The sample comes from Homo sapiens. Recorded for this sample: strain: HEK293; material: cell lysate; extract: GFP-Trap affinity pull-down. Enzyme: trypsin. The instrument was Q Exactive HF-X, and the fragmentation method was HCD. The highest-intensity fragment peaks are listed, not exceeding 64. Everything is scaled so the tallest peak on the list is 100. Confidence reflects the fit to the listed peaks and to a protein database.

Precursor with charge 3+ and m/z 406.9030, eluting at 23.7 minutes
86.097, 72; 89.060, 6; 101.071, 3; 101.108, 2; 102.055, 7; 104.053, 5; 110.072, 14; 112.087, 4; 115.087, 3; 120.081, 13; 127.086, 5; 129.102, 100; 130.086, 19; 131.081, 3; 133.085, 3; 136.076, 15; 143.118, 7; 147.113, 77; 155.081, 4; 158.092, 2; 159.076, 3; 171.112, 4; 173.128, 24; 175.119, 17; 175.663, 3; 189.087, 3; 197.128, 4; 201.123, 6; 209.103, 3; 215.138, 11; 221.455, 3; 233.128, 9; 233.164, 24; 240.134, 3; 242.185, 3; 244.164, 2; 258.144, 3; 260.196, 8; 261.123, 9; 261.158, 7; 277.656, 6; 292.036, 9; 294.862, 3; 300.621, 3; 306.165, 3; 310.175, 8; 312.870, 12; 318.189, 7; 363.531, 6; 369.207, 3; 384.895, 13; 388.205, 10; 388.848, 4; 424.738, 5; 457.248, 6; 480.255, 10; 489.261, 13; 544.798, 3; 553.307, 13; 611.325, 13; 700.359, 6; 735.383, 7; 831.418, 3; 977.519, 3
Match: LKEINFRGNK
Probability: 99%
Alternatives: none found
Calculated mass: 1217.6881 Da | Intensity explained: 54% | Organism: Homo sapiens | Neutral mass: 1217.687 Da
Fragment assignments:
mz,ion
147.11,y1
261.16,y2
131.08,y2++
735.38,y6
424.74,y7++
977.52,y8
489.26,y8++
553.31,y9++
369.21,y9+++
242.19,b2
129.10,y1-H2O
130.09,y1-NH3
457.25,y4-NH3
480.26,y8-H2O++
544.80,y9-NH3++
86.10,immonium L/I
101.11,immonium K
102.06,immonium E
112.09,immonium R-NH3
120.08,immonium F